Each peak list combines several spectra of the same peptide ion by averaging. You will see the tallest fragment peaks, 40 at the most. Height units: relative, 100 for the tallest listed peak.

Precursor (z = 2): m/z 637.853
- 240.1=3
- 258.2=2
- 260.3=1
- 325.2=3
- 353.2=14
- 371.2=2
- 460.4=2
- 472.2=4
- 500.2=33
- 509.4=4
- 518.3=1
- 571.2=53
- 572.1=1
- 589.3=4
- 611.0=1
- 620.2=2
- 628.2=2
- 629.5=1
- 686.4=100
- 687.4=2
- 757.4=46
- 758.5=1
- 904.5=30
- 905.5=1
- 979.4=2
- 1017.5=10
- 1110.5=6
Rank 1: EQIFAPESLLK, probability 99%
Modifications: none
Calculated mass: 1273.6918 Da
Matched intensity: 94%
Source protein: Large ribosomal subunit protein uL30C (rpl701, O60143)
Residues whose order the peaks leave open: E1-Q2, P6-E7, S8-L9, L10-K11
Assigned peaks:
ion	m/z
b2-H2O	240.1
y2	260.3
b3-H2O	353.2
b3	371.2
y4	460.4
b4-H2O	500.2
y9++	509.4
b4	518.3
b5-H2O	571.2
b5-H2O M+1	572.1
y6	686.4
y6 M+1	687.4
y7	757.4
y7 M+1	758.5
y8	904.5
y8 M+1	905.5
y9	1017.5
b10-H2O	1110.5

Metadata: Biological source: Schizosaccharomyces pombe. Acquired with CID fragmentation. Expect fragment mass errors of up to 0.5 m/z.